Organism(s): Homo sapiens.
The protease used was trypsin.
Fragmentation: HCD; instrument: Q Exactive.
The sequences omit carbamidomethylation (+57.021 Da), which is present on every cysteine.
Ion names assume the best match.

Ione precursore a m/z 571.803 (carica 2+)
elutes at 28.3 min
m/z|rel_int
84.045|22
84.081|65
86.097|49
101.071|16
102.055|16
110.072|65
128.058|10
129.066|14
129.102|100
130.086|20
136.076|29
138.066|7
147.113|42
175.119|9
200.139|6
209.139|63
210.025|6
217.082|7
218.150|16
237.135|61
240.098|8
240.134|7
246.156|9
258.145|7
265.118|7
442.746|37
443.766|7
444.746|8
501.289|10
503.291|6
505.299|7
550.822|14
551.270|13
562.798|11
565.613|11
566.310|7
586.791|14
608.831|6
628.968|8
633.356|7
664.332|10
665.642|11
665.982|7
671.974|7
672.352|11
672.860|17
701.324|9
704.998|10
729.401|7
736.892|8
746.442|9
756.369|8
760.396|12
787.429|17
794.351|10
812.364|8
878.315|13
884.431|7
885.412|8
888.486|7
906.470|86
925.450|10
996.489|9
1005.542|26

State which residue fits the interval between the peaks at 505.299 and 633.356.
The gap is 128.057, which matches glutamine (Q), residue mass 128.059.

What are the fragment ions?
147.113 y1 +K; 218.150 y2 +A; 505.299 y5 +SSL; 633.356 y6 +Q; 746.442 y7 +I; 906.470 y8 +C; 1005.542 y9 +V; 237.135 b2 +HV; 812.364 b7; 925.450 b8 +L; 996.489 b9 +A; 129.102 y1-H2O; 130.086 y1-NH3; 200.139 y2-H2O; 794.351 b7-H2O; 209.139 a2; 562.798 precursor-H2O^2+; 84.045 immonium Q-NH3; 84.081 immonium K-NH3; 86.097 immonium L/I; 101.071 immonium Q; 110.072 immonium H

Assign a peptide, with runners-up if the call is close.
HVCIQSSLAK
P(correct): 99%